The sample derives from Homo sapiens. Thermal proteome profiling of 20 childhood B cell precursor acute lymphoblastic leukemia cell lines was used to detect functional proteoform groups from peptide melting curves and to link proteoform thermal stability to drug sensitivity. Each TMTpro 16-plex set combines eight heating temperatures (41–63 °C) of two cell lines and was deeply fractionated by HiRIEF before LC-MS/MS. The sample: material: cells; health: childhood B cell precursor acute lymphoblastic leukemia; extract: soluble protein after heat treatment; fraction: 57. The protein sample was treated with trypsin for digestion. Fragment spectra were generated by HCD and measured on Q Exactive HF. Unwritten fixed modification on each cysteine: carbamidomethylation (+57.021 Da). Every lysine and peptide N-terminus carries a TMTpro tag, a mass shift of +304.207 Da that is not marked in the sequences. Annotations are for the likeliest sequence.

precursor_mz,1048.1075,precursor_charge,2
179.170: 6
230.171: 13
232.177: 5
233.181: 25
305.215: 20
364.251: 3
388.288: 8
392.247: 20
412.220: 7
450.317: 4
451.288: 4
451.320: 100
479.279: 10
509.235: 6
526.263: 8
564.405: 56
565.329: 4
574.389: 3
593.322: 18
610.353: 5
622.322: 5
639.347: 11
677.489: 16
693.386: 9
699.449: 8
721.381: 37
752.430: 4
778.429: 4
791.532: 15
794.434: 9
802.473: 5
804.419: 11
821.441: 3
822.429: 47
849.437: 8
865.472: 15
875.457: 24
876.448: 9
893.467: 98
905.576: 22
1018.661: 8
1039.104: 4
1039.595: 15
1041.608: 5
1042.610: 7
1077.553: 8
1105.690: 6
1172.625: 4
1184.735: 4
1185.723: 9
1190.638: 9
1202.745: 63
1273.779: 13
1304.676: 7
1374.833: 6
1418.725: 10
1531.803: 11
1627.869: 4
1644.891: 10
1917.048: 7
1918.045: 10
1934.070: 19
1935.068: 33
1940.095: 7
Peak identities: 305.215: intact tag, 364.251: a1, 392.247: b1, 412.220: int. PSLN, 451.288: a2, 451.320: y1, 479.279: b2, 526.263: int. PSLNN, 564.405: y2, 565.329: a3, 593.322: b3, 639.347: int. PSLNNI, 677.489: y3, 693.386: a4, 721.381: b4, 791.532: y4, 794.434: a5, 804.419: b5-H2O, 822.429: b5, 865.472: a6, 875.457: b6-H2O, 876.448: b6-NH3, 893.467: b6, 905.576: y5, 1018.661: y6, 1039.104: precursor-H2O^2, 1039.595: precursor-NH3^2, 1077.553: b8, 1105.690: y7, 1172.625: b9-H2O, 1184.735: y8-H2O, 1185.723: y8-NH3, 1190.638: b9, 1202.745: y8, 1273.779: y9, 1304.676: b10, 1374.833: y10, 1418.725: b11, 1531.803: b12, 1627.869: b13-NH3, 1644.891: b13
Leading candidate: SSNQTAPSLNNIIK - 99%
Formula: C78[13C]14H157N21[15N]4O29 | Protein match: Centrosomal protein of 131 kDa (CEP131, Q9UPN4) | Residues: 201-214 | Taxon: Homo sapiens | Order not shown by the fragments: none